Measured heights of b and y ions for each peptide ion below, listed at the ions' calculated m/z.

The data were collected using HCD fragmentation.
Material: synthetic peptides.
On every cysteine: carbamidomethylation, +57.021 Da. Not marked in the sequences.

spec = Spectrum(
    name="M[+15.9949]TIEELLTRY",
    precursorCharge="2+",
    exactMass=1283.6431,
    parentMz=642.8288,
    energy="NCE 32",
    mass_to_charge=[182.081, 249.090, 338.182, 362.174, 439.230, 491.217, 552.314, 620.260, 665.398, 733.344, 794.441, 923.483, 1036.567, 1137.615],
    I=[2, 42, 7, 20, 22, 5, 33, 3, 34, 1, 43, 100, 49, 12],
    annotation=["y1", "b2", "y2", "b3", "y3", "b4", "y4", "b5", "y5", "b6", "y6", "y7", "y8", "y9"]
)

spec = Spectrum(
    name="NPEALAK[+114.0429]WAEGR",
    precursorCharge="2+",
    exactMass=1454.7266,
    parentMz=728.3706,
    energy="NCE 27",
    mass_to_charge=[175.119, 212.103, 232.140, 341.146, 361.183, 412.183, 432.220, 525.267, 596.304, 618.299, 622.823, 671.349, 838.442, 860.437, 931.474, 1024.521, 1044.558, 1095.558, 1115.596, 1224.601, 1244.638],
    I=[17, 23, 24, 29, 23, 41, 29, 28, 25, 62, 13, 100, 21, 61, 93, 10, 69, 9, 48, 9, 16],
    annotation=["y1", "b2", "y2", "b3", "y3", "b4", "y4", "b5", "b6", "y5", "y10^2", "y11^2", "b7", "y6", "y7", "b8", "y8", "b9", "y9", "b10", "y10"]
)

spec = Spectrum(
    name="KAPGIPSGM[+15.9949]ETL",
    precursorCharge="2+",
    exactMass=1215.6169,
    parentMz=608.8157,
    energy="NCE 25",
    mass_to_charge=[132.102, 200.139, 233.150, 354.214, 362.192, 428.223, 467.298, 492.745, 543.268, 564.350, 566.249, 651.382, 653.281, 708.404, 750.334, 855.439, 984.482, 1017.492, 1085.530],
    I=[5, 18, 18, 1, 2, 3, 92, 10, 41, 2, 2, 3, 2, 2, 100, 7, 16, 23, 4],
    annotation=["y1", "b2", "y2", "b4", "y3", "b9^2", "b5", "b10^2", "b11^2", "b6", "y5", "b7", "y6", "b8", "y7", "b9", "b10", "y10", "b11"]
)

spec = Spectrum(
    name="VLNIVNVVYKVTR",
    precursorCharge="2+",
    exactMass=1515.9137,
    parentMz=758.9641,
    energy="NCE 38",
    mass_to_charge=[175.119, 213.160, 276.167, 327.203, 375.235, 440.287, 503.330, 666.393, 765.462, 864.530, 978.573, 1077.641, 1190.726, 1304.769],
    I=[36, 45, 5, 100, 7, 20, 5, 24, 31, 17, 94, 87, 20, 31],
    annotation=["y1", "b2", "y2", "b3", "y3", "b4", "y4", "y5", "y6", "y7", "y8", "y9", "y10", "y11"]
)

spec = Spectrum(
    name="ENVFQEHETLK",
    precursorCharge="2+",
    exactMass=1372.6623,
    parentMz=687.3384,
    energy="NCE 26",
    mass_to_charge=[147.113, 244.093, 260.197, 343.161, 361.245, 490.287, 516.261, 565.796, 622.817, 627.346, 756.389, 884.447, 1013.432, 1031.516, 1130.584],
    I=[29, 74, 7, 48, 19, 9, 32, 56, 9, 25, 38, 58, 74, 100, 19],
    annotation=["y1", "b2", "y2", "b3", "y3", "y4", "y8^2", "y9^2", "y10^2", "y5", "y6", "y7", "b8", "y8", "y9"]
)